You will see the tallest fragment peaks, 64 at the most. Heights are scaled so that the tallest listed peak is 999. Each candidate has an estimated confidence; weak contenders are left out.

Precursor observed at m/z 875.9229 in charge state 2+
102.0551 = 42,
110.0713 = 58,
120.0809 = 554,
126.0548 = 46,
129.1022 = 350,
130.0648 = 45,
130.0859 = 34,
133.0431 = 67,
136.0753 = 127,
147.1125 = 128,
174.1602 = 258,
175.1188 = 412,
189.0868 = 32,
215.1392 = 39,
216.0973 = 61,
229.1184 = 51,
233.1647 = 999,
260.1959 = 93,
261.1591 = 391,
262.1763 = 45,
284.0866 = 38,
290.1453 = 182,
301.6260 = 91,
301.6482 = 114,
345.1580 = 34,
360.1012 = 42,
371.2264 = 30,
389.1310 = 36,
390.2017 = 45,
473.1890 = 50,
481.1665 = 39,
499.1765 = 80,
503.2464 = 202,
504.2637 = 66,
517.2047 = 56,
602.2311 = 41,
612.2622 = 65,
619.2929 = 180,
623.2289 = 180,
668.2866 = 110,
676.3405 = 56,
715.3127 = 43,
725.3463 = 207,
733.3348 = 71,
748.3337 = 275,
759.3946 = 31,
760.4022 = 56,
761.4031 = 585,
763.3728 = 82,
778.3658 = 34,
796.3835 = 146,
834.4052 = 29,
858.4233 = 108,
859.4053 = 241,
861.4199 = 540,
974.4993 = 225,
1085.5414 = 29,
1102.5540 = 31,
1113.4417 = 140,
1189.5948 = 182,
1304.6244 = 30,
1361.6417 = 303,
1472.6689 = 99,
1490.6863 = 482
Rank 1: FIEGDSQILEDDELK (0.99)
Modified residues: none | Chemical formula: C76H119N17O30 | Theoretical neutral mass: 1749.8309 Da | Explained intensity: 56% | Bond coverage: 12 of 14 | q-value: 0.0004 | Order not fixed by the main ion series: F1-I2, D12-E13
Peak annotations: a2 = 233.16, Imm-F = 120.08, y7 = 861.42, y13 = 1490.69, b2 = 261.16, y1-H2O = 129.10, y12 = 1361.64, y6 = 748.33, y8 = 974.50, y10 = 1189.59, y5 = 619.29, y1 = 147.11, y13-H2O = 1472.67, y2 = 260.20, y4 = 504.26, internal SQ = 216.10, internal LEDD = 473.19, b3 = 390.20, internal EDD = 360.10, Imm-E = 102.06, internal EGDS = 389.13, y1-NH3 = 130.09, y9 = 1102.55, y3-H2O = 371.23, y11 = 1304.62, y9-NH3 = 1085.54

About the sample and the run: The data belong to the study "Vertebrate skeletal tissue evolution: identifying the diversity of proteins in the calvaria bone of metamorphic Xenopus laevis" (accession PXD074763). Organism(s): Xenopus laevis. Recorded for this sample: material: calvaria bone (frontoparietal); time: stage NF60 (metamorphic tadpole). Protease used: trypsin. Data were collected on Q Exactive HF-X. The software merged each recognised isotope cluster into one peak at charge 1.